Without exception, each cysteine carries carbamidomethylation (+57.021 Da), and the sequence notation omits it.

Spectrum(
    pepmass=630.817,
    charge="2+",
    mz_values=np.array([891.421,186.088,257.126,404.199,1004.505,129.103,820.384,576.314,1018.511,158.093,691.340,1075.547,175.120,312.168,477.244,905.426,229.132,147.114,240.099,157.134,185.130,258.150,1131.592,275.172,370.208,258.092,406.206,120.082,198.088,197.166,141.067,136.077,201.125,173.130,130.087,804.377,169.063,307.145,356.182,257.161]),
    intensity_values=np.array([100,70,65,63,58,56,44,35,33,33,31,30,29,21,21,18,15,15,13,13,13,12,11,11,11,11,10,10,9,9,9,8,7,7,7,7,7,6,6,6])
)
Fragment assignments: 175.120 y1, 406.206 y4, 477.244 y5, 576.314 y6, 691.340 y7, 820.384 y8, 891.421 y9, 1004.505 y10, 1075.547 y11, 186.088 b2, 257.126 b3, 370.208 b4, 169.063 b2-NH3, 240.099 b3-NH3, 158.093 a2, 229.132 a3, 157.134 int(AL-CO), 185.130 int(AL)
Best hit: NAALAEDVASSGR
Estimated confidence: 0.99
Formula: C50H85N17O21
Bond coverage: 9 of 12
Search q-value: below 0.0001
Observed mass: 1259.619 Da

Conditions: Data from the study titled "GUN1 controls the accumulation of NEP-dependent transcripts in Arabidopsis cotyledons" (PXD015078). The sample was taken from Arabidopsis thaliana. Recorded for this sample: strain: Col-0; genotype: wild type; material: seedlings (cotyledons); treatment: lincomycin; time: 6 days after sowing; extract: soluble protein fraction. Digested with trypsin. Run on Q Exactive.